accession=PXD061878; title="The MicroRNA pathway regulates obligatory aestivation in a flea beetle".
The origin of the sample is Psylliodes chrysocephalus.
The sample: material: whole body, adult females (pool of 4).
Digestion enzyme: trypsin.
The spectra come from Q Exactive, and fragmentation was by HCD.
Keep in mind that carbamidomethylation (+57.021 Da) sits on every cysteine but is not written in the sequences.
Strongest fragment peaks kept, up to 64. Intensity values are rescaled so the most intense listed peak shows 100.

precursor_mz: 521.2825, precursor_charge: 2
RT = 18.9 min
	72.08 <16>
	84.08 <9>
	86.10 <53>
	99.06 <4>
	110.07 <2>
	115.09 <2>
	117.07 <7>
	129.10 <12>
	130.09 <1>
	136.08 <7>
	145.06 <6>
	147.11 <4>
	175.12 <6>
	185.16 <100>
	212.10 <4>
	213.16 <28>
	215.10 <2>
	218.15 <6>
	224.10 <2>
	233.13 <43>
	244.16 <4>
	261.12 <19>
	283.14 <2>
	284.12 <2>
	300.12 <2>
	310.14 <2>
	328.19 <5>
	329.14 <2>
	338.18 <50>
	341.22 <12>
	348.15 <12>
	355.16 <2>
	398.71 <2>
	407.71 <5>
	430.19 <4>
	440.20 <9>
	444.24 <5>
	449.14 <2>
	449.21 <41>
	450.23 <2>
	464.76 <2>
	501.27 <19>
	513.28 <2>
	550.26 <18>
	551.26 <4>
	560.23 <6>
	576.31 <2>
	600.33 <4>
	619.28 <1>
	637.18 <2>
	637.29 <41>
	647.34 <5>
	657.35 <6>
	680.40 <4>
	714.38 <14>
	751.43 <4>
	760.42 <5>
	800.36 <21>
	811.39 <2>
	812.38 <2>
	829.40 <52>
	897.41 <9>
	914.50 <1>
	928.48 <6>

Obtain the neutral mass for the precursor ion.
1040.550 Da, which is the difference m/z − 1.00728 multiplied by 2.

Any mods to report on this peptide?
No reportable modification.

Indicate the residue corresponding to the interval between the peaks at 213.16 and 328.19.
The gap amounts to 115.03; the matching residue is aspartate (D) at residue mass 115.03.

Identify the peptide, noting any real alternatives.
LVDGGVGPEAK (99%)

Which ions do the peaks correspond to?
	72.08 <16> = V immonium
	84.08 <9> = K-NH3 immonium
	86.10 <53> = L/I immonium
	99.06 <4> = ?
	110.07 <2> = ?
	115.09 <2> = ?
	117.07 <7> = ?
	129.10 <12> = y_1-H2O
	130.09 <1> = y_1-NH3
	136.08 <7> = ?
	145.06 <6> = ?
	147.11 <4> = y_1
	175.12 <6> = ?
	185.16 <100> = a_2
	212.10 <4> = ?
	213.16 <28> = b_2
	215.10 <2> = VD internal
	218.15 <6> = y_2
	224.10 <2> = ?
	233.13 <43> = ?
	244.16 <4> = ?
	261.12 <19> = ?
	283.14 <2> = ?
	284.12 <2> = GPE internal
	300.12 <2> = ?
	310.14 <2> = ?
	328.19 <5> = b_3
	329.14 <2> = VDGG internal
	338.18 <50> = ?
	341.22 <12> = ?
	348.15 <12> = ?
	355.16 <2> = GPEA internal
	398.71 <2> = ?
	407.71 <5> = ?
	430.19 <4> = ?
	440.20 <9> = ?
	444.24 <5> = y_4
	449.14 <2> = ?
	449.21 <41> = ?
	450.23 <2> = ?
	464.76 <2> = ?
	501.27 <19> = y_5
	513.28 <2> = ?
	550.26 <18> = ?
	551.26 <4> = ?
	560.23 <6> = ?
	576.31 <2> = ?
	600.33 <4> = y_6
	619.28 <1> = ?
	637.18 <2> = ?
	637.29 <41> = ?
	647.34 <5> = ?
	657.35 <6> = y_7
	680.40 <4> = ?
	714.38 <14> = y_8
	751.43 <4> = ?
	760.42 <5> = ?
	800.36 <21> = ?
	811.39 <2> = y_9-H2O
	812.38 <2> = y_9-NH3
	829.40 <52> = y_9
	897.41 <9> = ?
	914.50 <1> = ?
	928.48 <6> = y_10
Probably mixed in: GSPYSPDYR (2+), giving 145.06 = b_2, 175.12 = y_1, 338.18 = y_2, 550.26 = y_4, 637.29 = y_5, 800.36 = y_6, 897.41 = y_7